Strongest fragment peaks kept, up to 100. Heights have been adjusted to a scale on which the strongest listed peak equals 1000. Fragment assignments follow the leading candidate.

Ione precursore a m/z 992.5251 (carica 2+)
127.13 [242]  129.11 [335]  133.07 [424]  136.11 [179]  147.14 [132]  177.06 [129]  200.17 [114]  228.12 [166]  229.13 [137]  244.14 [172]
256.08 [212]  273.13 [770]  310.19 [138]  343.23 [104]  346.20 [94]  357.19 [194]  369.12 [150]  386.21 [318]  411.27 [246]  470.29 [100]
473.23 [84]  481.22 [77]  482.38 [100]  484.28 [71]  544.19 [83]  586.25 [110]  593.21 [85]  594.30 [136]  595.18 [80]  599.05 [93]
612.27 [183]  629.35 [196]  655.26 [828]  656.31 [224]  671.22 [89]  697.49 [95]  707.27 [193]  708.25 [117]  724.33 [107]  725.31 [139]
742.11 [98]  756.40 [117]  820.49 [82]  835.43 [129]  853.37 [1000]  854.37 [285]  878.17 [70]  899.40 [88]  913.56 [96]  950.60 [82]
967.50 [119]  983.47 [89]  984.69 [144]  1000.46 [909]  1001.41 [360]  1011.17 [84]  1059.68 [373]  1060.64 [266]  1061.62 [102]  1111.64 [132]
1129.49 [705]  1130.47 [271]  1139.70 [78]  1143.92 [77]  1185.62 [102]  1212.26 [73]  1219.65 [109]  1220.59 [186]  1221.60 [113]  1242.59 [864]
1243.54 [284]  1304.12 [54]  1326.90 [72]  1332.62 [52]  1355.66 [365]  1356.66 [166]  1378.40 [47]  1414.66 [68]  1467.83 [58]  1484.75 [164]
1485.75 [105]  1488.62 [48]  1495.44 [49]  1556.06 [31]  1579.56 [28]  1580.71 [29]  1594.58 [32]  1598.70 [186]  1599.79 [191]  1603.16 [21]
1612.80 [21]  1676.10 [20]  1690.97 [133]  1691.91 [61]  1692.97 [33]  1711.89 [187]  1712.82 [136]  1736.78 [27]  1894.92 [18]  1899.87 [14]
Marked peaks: 147.14 [y1] | 310.19 [y2] | 411.27 [y3] | 655.26 [y5] | 756.40 [y6] | 853.37 [y7] | 1000.46 [y8] | 1129.49 [y9] | 1242.59 [y10] | 1355.66 [y11] | 1484.75 [y12] | 1598.70 [y13] | 1711.89 [y14] | 273.13 [b2] | 386.21 [b3] | 629.35 [b5] | 129.11 [y1-H2O] | 835.43 [y7-H2O] | 1467.83 [y12-NH3] | 256.08 [b2-NH3] | 369.12 [b3-NH3] | 482.38 [b4-H2O] | 612.27 [b5-NH3] | 724.33 [b6-H2O] | 725.31 [b6-NH3] | 967.50 [b8-NH3] | 136.11 [imm(Y)] | 656.31 [y5 M+1] | 854.37 [y7 M+1] | 1001.41 [y8 M+1] | 1130.47 [y9 M+1] | 1243.54 [y10 M+1] | 1356.66 [y11 M+1] | 1485.75 [y12 M+1] | 1599.79 [y13 M+1] | 1712.82 [y14 M+1]
Assignment: TK(carb)LNELLEFPTPFTYK, probability 90%
Chemical formula: C94H142N20O27; Calculated mass: 1983.0353 Da; Precursor error: +0.2 ppm

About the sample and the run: Digested with trypsin. Fragmentation by HCD; spectra measured on Orbitrap Fusion. Fragment tolerance: 0.5 m/z.